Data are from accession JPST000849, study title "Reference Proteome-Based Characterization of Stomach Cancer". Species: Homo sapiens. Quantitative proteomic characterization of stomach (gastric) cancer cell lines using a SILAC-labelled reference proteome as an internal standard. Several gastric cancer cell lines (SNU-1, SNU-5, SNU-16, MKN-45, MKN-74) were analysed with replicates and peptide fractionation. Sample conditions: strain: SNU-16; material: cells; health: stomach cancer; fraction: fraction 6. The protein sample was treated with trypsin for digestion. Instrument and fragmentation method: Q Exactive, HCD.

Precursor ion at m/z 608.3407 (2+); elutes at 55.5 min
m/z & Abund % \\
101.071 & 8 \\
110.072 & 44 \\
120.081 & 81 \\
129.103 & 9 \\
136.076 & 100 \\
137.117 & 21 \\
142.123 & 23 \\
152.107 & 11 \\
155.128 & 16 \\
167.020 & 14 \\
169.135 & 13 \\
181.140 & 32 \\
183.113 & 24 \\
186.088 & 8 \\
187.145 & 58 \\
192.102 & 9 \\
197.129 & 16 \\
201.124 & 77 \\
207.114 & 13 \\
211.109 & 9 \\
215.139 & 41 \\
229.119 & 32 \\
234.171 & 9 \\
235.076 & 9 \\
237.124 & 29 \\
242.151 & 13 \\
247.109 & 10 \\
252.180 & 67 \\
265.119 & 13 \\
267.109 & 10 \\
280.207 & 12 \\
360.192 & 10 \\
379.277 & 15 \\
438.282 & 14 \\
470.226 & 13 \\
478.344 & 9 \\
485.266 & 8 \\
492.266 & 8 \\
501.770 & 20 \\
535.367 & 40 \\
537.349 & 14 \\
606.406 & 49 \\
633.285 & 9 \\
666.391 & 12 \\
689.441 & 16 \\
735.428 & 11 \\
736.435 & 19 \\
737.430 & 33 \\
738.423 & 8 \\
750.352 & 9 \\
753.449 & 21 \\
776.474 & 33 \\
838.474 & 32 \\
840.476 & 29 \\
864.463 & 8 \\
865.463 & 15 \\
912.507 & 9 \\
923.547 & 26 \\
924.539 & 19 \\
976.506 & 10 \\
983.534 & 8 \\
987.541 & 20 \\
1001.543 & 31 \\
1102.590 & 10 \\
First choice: LTYTAEVSVPK(+8.01) (0.99)
PTMs: a heavy SILAC label on K11; Formula: C49[13C]6H90N10[15N]2O18; Monoisotopic mass: 1214.6638 Da; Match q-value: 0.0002; From protein: Leukotriene A-4 hydrolase (LTA4H, P09960)
Ions assigned: 136.076 (imm(Y)); 252.180 (y2); 187.145 (a2); 215.139 (b2); 737.430 (y7); 838.474 (y8); 1001.543 (y9); 137.117 (y1-18); 197.129 (b2-18); 155.128 (y1); 537.349 (y5); 438.282 (y4); 666.391 (y6); 1102.590 (y10); 360.192 (b3-18); 234.171 (y2-18); 983.534 (y9-18); 492.266 (y9-18^2+)